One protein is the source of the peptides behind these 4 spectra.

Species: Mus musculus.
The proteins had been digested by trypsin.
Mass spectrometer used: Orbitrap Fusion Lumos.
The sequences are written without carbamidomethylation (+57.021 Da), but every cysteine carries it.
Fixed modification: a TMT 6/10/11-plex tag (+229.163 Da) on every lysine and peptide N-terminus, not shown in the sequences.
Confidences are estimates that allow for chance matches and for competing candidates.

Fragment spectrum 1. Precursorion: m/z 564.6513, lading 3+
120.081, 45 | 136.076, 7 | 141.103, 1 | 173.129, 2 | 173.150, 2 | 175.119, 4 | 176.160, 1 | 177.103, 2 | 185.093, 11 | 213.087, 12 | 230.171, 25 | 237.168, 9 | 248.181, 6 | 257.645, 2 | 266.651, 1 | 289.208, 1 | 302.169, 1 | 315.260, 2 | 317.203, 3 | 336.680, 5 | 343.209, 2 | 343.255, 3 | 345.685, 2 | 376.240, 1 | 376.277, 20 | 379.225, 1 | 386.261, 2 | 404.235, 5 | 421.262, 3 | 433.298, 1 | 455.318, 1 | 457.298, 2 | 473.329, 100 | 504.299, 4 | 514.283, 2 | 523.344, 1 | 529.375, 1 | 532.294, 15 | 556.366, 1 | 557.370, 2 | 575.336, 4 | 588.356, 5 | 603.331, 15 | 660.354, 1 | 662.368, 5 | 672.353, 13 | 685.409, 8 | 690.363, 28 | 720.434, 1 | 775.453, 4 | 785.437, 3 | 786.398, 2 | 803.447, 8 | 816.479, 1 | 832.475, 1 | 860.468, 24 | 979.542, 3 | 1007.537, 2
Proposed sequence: SSQASLGFPDPK, 0.99
Explained peaks:
y1 376.277
y2 473.329
y2^2 237.168
y3 588.356
y4 685.409
y4^2 343.209
y5 832.475
b1 317.203
b2 404.235
b3 532.294
b4 603.331
b5 690.363
b6 803.447
b7 860.468
b8 1007.537
y2-H2O 455.318
b3-H2O 514.283
b5-H2O 672.353
b6-H2O 785.437
a1 289.208
a2 376.240
a3 504.299
a4 575.336
a5 662.368
a6 775.453
a8 979.542
int(PD-CO) 185.093
int(PD) 213.087
Imm-F 120.081
whole tag 230.171

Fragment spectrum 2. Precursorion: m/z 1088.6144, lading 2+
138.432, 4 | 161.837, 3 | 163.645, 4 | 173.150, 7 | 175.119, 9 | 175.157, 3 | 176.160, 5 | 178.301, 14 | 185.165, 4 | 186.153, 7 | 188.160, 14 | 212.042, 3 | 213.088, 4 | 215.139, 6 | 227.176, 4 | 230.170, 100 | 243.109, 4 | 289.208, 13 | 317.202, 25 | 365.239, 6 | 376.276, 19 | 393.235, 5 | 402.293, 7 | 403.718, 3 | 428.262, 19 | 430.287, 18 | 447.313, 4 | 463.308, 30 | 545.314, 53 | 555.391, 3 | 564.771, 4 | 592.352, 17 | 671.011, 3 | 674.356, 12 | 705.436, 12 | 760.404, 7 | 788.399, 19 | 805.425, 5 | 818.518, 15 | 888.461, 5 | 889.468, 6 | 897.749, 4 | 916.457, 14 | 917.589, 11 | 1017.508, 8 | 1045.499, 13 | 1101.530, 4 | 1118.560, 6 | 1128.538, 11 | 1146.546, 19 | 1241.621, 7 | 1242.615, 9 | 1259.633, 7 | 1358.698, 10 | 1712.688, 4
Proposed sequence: SLDENQETIVLLESK, 0.99
Explained peaks:
y1 376.276
y2 463.308
y3 592.352
y4 705.436
y5 818.518
y6 917.589
b1 317.202
b2 430.287
b3 545.314
b4 674.356
b5 788.399
b6 916.457
b7 1045.499
b8 1146.546
b9 1259.633
b10 1358.698
b8-H2O 1128.538
b9-H2O 1241.621
b9-NH3 1242.615
a1 289.208
a2 402.293
a5 760.404
a6 888.461
a7 1017.508
a8 1118.560
int(TI) 215.139
int(LL) 227.176
int(NQ) 243.109
whole tag 230.170
a6 M+1 889.468

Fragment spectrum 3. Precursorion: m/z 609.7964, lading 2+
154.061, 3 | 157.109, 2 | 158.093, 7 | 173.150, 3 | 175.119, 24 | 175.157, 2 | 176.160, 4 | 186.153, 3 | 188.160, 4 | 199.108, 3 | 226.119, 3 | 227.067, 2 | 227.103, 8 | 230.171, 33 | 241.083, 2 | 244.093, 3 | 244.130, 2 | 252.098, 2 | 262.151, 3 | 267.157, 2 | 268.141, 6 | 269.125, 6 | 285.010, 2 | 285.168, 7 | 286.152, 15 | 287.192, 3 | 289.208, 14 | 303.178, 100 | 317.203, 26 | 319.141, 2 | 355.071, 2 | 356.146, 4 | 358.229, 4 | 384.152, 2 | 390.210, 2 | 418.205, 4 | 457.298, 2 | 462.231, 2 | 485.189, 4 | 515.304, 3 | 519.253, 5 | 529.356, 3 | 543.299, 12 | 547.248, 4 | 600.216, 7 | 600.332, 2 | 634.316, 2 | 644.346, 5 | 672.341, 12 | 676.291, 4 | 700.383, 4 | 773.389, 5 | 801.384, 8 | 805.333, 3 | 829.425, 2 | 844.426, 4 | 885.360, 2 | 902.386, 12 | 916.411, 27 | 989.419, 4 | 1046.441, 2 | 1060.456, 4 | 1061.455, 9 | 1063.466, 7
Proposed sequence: SPEEEDQR, 0.99
Explained peaks:
y1 175.119
y2 303.178
y3 418.205
y4 547.248
y5 676.291
y6 805.333
y7 902.386
b1 317.203
b3 543.299
b4 672.341
b5 801.384
b6 916.411
y1-H2O 157.109
y1-NH3 158.093
y2-H2O 285.168
y2-NH3 286.152
y7-NH3 885.360
a1 289.208
a3 515.304
a4 644.346
a5 773.389
int(PE-CO) 199.108
int(PE) 227.103
int(DQ) 244.093
int(PEE) 356.146
int(PEEE) 485.189
int(PEEED) 600.216
whole tag 230.171
Likely also present: QVQDESQR (2+, m/z 609.82): y3 390.210, b2 457.298, y4 519.253, b4 700.383, b5 829.425

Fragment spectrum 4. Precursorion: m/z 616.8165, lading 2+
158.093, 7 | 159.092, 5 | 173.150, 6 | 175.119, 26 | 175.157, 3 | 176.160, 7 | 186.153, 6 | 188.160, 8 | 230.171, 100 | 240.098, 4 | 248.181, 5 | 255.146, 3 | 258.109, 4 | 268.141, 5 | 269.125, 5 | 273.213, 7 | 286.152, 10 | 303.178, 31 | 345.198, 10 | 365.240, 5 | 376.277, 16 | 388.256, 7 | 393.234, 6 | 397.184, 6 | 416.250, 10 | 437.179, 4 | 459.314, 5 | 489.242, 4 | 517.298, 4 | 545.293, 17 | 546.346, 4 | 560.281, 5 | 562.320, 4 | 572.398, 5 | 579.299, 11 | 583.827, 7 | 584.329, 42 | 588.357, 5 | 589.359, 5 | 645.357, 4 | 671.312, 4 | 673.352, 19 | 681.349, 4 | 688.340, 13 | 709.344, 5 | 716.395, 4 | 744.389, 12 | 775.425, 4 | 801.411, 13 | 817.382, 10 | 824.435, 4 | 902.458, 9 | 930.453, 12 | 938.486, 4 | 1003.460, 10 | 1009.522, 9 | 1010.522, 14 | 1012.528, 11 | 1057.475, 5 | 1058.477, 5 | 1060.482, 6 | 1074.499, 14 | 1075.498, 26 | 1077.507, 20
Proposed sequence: WEQAGEQR, 0.99
Explained peaks:
y1 175.119
y2 303.178
y4 489.242
y5 560.281
y6 688.340
y7 817.382
b1 416.250
b2 545.293
b3 673.352
b4 744.389
b5 801.411
b6 930.453
y1-NH3 158.093
y2-NH3 286.152
y6-NH3 671.312
a1 388.256
a2 517.298
a3 645.357
a4 716.395
a6 902.458
int(AGE-H2O) 240.098
int(AGE) 258.109
Imm-W 159.092
whole tag 230.171

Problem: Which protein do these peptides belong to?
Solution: Nestin (Nes, Q6P5H2).